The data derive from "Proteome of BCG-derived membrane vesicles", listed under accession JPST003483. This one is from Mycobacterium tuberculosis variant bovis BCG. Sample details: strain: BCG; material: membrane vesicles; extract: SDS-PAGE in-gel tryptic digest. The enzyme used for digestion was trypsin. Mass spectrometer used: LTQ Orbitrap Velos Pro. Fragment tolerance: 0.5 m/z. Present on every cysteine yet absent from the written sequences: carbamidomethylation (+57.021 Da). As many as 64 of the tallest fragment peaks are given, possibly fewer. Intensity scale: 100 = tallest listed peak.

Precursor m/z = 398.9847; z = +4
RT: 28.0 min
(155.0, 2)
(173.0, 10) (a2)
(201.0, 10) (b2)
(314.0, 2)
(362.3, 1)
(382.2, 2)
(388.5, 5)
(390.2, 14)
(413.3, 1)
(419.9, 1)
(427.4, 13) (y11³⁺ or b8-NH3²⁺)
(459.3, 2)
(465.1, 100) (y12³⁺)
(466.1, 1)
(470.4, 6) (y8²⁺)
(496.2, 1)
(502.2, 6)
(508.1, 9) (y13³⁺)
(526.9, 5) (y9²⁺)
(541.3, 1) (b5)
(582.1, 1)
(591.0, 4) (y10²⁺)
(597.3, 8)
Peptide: AELVQITDKVHLAR - 0.99
Chemical formula: C70H121N21O21; Theoretical neutral mass: 1591.9046 Da; Precursor error: +3.2 ppm; Backbone bonds with an ion: 5 of 13; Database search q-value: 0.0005; Observed mass: 1591.910 Da; Order taken from the database: L3-V4, T7-R14